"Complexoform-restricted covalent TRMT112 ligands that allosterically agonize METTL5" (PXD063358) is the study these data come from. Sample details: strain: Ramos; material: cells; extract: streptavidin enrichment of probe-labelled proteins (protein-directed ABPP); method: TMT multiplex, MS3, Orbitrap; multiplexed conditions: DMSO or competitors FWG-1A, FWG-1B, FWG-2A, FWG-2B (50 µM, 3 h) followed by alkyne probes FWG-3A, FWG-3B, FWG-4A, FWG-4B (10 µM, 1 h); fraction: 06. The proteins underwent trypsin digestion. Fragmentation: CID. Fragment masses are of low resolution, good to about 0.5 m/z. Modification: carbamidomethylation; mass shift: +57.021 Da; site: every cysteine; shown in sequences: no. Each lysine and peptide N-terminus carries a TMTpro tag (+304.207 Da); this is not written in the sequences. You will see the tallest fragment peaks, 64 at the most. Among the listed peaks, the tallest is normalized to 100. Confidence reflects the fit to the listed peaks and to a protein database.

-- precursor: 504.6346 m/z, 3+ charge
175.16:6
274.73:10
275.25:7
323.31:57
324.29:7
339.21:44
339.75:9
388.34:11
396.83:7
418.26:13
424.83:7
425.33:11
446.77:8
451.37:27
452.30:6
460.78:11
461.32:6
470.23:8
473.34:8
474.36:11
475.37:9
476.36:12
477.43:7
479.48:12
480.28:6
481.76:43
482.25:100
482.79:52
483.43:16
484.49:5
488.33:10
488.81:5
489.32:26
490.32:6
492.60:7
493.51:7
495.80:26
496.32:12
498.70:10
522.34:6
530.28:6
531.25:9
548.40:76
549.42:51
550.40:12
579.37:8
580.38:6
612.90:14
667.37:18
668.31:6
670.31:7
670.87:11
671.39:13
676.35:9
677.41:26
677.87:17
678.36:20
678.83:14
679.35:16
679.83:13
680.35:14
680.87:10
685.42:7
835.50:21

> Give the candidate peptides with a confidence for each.
1. ENEVSVVK: 90%

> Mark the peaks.
b3++ = 339.21 | y5++ = 418.26 | y1 = 451.37 | y1 iso1 = 452.30 | b6++ = 482.25 | y6++ = 482.79 | precursor-H2O+++ = 498.70 | b7-H2O++ = 522.34 | b2-H2O = 530.28 | b2 = 548.40 | b3 = 677.41 | y5 = 835.50

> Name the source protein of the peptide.
Acetyl-coenzyme A transporter 1 (SLC33A1, O00400), residues 281 to 288.

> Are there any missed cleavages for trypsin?
No, none.

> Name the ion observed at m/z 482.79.
m/z 482.79 is assigned as y6++, that is, the last 6 residues (EVSVVK), charge 2+.

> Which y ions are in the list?
y1, y5 and y6.